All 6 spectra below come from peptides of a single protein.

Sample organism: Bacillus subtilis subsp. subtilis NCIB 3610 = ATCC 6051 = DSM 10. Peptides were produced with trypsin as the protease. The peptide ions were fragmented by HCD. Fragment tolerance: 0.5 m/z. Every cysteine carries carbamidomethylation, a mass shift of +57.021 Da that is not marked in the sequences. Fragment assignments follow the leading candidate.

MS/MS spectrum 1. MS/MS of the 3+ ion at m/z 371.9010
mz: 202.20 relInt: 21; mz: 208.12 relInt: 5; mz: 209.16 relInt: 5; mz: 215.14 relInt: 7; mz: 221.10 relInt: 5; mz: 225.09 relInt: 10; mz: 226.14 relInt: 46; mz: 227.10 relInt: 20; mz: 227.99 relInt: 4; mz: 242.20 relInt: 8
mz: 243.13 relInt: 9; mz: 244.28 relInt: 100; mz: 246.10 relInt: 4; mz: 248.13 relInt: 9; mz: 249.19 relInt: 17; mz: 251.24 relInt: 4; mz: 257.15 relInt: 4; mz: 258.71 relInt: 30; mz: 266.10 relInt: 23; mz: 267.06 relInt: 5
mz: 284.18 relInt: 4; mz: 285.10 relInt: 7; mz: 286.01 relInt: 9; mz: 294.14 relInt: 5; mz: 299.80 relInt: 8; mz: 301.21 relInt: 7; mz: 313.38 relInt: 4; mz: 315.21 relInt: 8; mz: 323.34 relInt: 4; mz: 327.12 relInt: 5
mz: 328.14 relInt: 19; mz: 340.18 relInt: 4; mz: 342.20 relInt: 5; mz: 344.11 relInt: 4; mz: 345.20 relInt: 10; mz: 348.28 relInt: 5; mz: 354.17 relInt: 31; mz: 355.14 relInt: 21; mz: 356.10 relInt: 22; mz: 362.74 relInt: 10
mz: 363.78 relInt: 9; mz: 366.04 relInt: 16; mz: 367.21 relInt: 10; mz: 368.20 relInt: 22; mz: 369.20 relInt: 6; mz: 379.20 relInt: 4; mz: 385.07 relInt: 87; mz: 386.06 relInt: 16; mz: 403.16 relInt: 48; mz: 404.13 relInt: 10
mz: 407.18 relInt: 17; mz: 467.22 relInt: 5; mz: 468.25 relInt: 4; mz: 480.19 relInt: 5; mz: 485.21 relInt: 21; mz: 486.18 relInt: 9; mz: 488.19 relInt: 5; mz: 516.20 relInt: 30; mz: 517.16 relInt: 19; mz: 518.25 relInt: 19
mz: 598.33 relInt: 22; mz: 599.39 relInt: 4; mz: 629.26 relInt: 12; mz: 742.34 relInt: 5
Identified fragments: 244.28 (y2 +PK), 485.21 (y4 +IK), 243.13 (y4(2+)), 598.33 (y5 +L), 299.80 (y5(2+)), 356.10 (y6(2+) +L), 266.10 (b2 +HQ), 403.16 (b3 +H), 202.20 (b3(2+)), 516.20 (b4 +L), 258.71 (b4(2+)), 629.26 (b5 +L), 315.21 (b5(2+)), 742.34 (b6 +I), 226.14 (y2-H2O), 354.17 (y3-H2O), 385.07 (b3-H2O), 362.74 (b6-H2O(2+)), 248.13 (b2-H2O or b6(3+)), 366.04 (parent-H2O(3+)), 404.13 (b3 M+1), 486.18 (y4 M+1), 599.39 (y5 M+1)
Best hit: HQHLLIKPK [99%]

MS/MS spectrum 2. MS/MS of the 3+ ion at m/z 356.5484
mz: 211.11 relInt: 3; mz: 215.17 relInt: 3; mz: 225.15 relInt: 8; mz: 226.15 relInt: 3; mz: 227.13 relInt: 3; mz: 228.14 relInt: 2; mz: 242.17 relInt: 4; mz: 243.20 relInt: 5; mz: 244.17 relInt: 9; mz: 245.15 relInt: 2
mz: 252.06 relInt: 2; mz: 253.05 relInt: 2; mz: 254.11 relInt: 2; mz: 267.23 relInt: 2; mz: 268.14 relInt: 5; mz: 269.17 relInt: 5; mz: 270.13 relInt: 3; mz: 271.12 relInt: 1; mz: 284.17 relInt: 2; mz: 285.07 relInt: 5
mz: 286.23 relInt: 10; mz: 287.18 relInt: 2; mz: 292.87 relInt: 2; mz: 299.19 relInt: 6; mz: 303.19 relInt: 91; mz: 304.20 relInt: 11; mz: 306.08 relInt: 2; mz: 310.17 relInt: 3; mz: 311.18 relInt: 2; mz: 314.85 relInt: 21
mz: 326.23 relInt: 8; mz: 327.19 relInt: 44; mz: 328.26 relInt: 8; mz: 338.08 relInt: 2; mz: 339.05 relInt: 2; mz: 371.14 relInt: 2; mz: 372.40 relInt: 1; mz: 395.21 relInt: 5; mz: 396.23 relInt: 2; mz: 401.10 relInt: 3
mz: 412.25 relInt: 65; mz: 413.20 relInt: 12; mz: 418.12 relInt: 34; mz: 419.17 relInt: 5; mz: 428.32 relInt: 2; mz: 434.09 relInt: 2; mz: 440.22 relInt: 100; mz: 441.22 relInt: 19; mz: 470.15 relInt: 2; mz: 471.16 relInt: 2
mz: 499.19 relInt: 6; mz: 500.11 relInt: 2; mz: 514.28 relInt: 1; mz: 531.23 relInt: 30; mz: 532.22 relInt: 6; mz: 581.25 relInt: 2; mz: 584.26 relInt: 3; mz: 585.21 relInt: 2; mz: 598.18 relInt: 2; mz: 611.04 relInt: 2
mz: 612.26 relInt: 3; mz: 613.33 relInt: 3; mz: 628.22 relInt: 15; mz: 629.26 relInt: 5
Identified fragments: 303.19 (y2 +QR), 418.12 (y3 +D), 531.23 (y4 +L), 628.22 (y5 +P), 314.85 (y5(2+)), 371.14 (y6(2+) +L), 327.19 (b3 +RLG), 440.22 (b4 +L), 269.17 (b5(2+) +P), 285.07 (y2-H2O), 401.10 (y3-NH3), 310.17 (b3-NH3), 242.17 (a2), 299.19 (a3), 419.17 (y3 M+1), 441.22 (b4 M+1), 532.22 (y4 M+1), 629.26 (y5 M+1)
Best hit: RLGLPLDQR [99%]

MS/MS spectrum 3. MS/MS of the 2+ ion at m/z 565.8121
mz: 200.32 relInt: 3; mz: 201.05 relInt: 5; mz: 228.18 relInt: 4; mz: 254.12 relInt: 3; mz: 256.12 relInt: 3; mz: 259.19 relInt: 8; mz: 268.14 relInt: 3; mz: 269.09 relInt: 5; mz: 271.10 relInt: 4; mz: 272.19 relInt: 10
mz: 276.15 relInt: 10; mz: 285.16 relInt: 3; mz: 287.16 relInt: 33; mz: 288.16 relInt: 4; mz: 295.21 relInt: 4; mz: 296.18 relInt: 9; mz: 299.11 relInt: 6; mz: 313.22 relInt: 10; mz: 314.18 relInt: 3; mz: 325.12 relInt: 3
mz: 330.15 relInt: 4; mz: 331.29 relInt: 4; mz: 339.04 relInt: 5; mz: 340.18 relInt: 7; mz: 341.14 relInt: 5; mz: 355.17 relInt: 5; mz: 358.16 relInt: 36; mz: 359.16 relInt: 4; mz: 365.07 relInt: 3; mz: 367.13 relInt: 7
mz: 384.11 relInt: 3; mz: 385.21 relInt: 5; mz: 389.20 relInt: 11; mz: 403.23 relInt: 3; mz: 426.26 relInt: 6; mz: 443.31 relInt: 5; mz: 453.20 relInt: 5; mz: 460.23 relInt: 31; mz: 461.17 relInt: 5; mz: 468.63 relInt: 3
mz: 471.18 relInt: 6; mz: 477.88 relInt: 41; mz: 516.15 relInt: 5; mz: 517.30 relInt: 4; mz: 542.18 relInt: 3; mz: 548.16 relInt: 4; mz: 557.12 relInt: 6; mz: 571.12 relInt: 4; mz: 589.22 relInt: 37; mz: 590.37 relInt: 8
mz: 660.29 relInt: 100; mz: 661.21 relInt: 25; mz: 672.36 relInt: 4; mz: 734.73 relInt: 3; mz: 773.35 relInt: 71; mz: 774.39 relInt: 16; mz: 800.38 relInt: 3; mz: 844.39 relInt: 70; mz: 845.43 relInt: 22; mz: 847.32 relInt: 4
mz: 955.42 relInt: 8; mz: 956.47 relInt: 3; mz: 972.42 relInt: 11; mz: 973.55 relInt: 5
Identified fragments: 276.15 (y2 +TR), 389.20 (y3 +I), 460.23 (y4 +A), 589.22 (y5 +E), 660.29 (y6 +A), 773.35 (y7 +L), 844.39 (y8 +A), 972.42 (y9 +Q), 287.16 (b3 +SAQ), 358.16 (b4 +A), 471.18 (b5 +L), 542.18 (b6 +A), 956.47 (b10), 955.42 (y9-NH3), 477.88 (y9-H2O(2+)), 269.09 (b3-H2O), 340.18 (b4-H2O), 453.20 (b5-H2O), 330.15 (a4), 259.19 (a3 or y2-NH3), 359.16 (b4 M+1), 461.17 (y4 M+1), 590.37 (y5 M+1), 661.21 (y6 M+1), 774.39 (y7 M+1), 845.43 (y8 M+1), 973.55 (y9 M+1)
Best hit: SAQALAEAITR [99%]

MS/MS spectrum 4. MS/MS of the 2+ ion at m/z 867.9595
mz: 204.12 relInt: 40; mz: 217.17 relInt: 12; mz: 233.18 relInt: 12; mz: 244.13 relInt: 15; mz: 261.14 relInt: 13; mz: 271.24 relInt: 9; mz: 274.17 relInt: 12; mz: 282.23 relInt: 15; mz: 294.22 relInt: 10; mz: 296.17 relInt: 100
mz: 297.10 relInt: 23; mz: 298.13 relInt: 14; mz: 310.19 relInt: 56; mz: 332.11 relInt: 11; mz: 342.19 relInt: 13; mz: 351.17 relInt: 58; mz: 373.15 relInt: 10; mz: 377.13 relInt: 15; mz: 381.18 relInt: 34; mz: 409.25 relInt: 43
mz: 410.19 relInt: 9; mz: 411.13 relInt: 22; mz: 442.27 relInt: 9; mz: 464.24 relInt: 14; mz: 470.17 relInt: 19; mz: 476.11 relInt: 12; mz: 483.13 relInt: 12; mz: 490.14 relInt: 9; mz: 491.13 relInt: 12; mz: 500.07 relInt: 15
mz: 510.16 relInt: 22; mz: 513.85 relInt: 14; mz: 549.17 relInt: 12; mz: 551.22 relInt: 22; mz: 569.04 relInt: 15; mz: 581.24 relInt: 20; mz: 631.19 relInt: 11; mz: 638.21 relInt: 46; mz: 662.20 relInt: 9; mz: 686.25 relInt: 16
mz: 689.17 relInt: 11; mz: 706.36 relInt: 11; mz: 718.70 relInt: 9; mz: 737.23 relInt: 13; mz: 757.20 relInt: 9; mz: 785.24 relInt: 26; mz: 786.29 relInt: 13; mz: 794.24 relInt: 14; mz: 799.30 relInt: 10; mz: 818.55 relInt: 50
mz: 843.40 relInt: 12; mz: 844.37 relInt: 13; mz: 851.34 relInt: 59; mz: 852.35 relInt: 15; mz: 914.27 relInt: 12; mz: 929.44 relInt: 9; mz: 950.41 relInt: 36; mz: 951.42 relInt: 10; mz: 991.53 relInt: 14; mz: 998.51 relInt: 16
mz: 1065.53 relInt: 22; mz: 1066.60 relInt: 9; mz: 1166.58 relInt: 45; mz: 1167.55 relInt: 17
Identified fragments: 204.12 (y2 +GK), 351.17 (y3 +F), 464.24 (y4 +L), 638.21 (y6 +SS), 851.34 (y9 +GGV), 950.41 (y10 +V), 1065.53 (y11 +D), 1166.58 (y12 +T), 818.55 (y16(2+)), 296.17 (b3 +VPV), 409.25 (b4 +I), 785.24 (b7 +CTD), 998.51 (b10 +VGG), 551.22 (b5-H2O or y5), 410.19 (b4 M+1), 786.29 (b7 M+1), 852.35 (y9 M+1), 951.42 (y10 M+1), 1066.60 (y11 M+1), 1167.55 (y12 M+1)
Best hit: VPVICTDVGGVSSLFGK [99%]

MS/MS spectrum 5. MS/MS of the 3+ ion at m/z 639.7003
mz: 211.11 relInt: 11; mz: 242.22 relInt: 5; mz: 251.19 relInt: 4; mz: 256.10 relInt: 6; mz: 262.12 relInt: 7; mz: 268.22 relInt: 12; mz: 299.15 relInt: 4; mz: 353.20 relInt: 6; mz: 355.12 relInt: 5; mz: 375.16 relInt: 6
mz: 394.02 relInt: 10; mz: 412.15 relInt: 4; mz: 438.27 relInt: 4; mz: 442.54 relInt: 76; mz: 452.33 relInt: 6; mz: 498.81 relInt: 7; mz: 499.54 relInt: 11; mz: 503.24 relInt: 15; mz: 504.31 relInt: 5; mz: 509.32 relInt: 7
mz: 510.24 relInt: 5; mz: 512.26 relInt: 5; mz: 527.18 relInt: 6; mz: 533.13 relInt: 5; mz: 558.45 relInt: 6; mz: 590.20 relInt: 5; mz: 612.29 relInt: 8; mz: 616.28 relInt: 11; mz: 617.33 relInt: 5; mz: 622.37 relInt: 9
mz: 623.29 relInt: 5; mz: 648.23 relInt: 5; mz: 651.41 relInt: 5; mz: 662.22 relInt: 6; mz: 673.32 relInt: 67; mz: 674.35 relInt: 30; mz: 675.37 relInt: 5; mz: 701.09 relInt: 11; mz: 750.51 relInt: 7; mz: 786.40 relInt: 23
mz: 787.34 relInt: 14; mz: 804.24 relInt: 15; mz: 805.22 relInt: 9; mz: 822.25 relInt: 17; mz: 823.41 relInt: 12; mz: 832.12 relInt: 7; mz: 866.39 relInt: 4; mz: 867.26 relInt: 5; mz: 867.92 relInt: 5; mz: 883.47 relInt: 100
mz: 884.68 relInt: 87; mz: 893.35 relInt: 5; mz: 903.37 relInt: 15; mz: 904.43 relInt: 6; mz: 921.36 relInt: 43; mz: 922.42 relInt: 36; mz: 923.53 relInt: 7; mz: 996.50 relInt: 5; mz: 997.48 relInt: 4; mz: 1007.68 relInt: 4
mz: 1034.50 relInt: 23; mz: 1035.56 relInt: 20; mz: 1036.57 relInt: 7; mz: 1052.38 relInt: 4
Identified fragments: 262.12 (y2 +SR), 375.16 (y3 +L), 503.24 (y4 +Q), 616.28 (y5 +I), 673.32 (y6 +G), 786.40 (y7 +I), 394.02 (y7(2+)), 883.47 (y8 +P), 442.54 (y8(2+)), 996.50 (y9 +L), 498.81 (y9(2+)), 242.22 (b2 +KL), 648.23 (b6), 822.25 (b8 +SS), 921.36 (b9 +V), 1034.50 (b10 +L), 651.41 (b13(2+) +PIG), 866.39 (y8-NH3), 804.24 (b8-H2O), 903.37 (b9-H2O), 504.31 (y4 M+1), 617.33 (y5 M+1), 674.35 (y6 M+1), 787.34 (y7 M+1), 805.22 (b8-H2O M+1), 904.43 (b9-H2O M+1), 997.48 (y9 M+1), 1035.56 (b10 M+1)
Best hit: KLSGFDSSVLPIGIQLSR [99%]

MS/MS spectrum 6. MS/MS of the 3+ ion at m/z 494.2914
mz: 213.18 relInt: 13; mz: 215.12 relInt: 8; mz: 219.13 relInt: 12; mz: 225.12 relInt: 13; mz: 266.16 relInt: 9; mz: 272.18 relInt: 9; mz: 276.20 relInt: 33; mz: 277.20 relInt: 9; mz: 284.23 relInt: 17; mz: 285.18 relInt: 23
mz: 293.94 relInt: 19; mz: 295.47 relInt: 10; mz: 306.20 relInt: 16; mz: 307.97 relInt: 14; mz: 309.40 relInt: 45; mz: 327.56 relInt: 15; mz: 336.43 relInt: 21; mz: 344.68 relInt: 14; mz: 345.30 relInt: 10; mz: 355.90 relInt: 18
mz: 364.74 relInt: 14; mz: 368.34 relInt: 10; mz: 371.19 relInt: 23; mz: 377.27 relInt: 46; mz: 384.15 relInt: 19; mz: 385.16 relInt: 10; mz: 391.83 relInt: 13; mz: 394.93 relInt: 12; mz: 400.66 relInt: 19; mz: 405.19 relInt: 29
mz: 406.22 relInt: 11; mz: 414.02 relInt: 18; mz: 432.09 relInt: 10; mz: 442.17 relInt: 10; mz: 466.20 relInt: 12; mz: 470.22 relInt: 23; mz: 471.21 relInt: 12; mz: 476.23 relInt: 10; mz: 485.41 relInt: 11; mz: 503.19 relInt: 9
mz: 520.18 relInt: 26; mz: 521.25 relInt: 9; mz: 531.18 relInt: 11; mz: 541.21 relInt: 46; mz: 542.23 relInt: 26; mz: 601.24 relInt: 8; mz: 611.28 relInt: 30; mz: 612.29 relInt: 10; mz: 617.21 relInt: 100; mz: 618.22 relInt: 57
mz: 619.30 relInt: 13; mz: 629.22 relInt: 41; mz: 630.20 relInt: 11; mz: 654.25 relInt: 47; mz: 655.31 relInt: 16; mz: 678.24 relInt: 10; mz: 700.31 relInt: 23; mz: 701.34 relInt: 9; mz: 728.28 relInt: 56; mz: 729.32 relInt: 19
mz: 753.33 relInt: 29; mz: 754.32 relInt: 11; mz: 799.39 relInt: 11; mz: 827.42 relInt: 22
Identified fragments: 284.23 (y2 +HK), 371.19 (y3 +S), 470.22 (y4 +V), 541.21 (y5 +A), 654.25 (y6 +L), 753.33 (y7 +V), 377.27 (y7(2+)), 384.15 (b4), 629.22 (b7 +SAS), 728.28 (b8 +V), 364.74 (b8(2+)), 827.42 (b9 +V), 611.28 (b7-H2O), 612.29 (b7-H2O M+1), 630.20 (b7 M+1), 655.31 (y6 M+1), 729.32 (b8 M+1), 754.32 (y7 M+1)
Best hit: RAVGSASVVLAVSHK [99%]

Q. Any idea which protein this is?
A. Putative teichuronic acid biosynthesis glycosyltransferase TuaC (tuaC, O32272).

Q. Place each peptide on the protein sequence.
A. RAVGSASVVLAVSHK (160-174), KLSGFDSSVLPIGIQLSR (181-198), RLGLPLDQR (212-220), VPVICTDVGGVSSLFGK (309-325), HQHLLIKPK (326-334), SAQALAEAITR (335-345).

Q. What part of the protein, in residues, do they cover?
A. They account for 79 of the protein's 389 residues (20%).